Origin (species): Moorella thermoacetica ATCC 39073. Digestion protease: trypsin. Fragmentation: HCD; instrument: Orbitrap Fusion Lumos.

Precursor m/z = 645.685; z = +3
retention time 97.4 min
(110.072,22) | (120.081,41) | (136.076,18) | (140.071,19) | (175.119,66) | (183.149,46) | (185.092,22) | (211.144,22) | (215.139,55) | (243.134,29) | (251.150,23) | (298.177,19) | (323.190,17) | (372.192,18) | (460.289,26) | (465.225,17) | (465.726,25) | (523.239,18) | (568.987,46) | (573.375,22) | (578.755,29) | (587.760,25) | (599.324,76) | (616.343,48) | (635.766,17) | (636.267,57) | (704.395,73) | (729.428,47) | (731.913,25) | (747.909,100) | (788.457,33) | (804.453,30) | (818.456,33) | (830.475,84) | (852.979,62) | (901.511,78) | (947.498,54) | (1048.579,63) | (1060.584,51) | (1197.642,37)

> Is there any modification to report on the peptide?
No.

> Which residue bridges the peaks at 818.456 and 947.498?
The peaks are 129.042 apart, matching glutamate (E) with residue mass 129.043.

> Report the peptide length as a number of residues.
It contains 17 residues.

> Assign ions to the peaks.
- 175.12: y1
- 460.29: y4
- 573.38: y5
- 818.46: y7
- 947.50: y8
- 1060.58: y9
- 1197.64: y10
- 599.32: y10²⁺
- 704.40: y12²⁺
- 747.91: y13²⁺
- 804.45: y14²⁺
- 852.98: y15²⁺
- 568.99: y15³⁺
- 183.15: PL-CO internal
- 185.09: SP internal
- 211.14: PL internal
- 215.14: LT internal
- 251.15: IH internal
- 298.18: PLS internal
- 110.07: imm. H

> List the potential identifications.
ETPLSPIHLENMLTLAR
Est. probability: 0.99
Looks chimeric with: ELFATLQELAR/2 at m/z 645.86, with b2 243.13, y5 616.34, y6 729.43, y7 830.48, y8 901.51, y9 1048.58